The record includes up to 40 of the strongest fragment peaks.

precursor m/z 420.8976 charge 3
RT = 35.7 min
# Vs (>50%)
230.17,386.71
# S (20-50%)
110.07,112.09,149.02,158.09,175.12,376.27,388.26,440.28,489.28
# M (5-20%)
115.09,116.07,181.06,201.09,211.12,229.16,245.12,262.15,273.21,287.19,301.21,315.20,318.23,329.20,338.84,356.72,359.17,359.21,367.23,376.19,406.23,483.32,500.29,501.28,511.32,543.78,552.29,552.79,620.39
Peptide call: [+229.1629]-ARAEDLNSR - 0.99
Mods: a TMT 6/10/11-plex tag on the N-terminus; Monoisotopic mass: 1259.6785 Da; Intensity explained: 61%; Backbone bonds with an ion: 7 of 8; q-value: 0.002; Residues the ladder does not order: A3-E4
Annotation:
ion	m/z
imm R-NH3	112.09
y1-NH3	158.09
y1	175.12
internal AE	201.09
b2++	229.16
intact tag	230.17
y2-NH3	245.12
y2	262.15
a1	273.21
b1	301.21
b4++	329.20
y3-NH3	359.17
y3	376.19
b5++	386.71
b2-NH3	440.28
y4	489.28
b3-NH3	511.32
b8++	543.78

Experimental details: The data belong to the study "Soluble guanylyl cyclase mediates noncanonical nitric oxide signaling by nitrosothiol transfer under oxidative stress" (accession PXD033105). The study's record names Mus musculus and Rattus norvegicus. Proteins were subjected to digestion with trypsin. Instrument used: Q Exactive HF.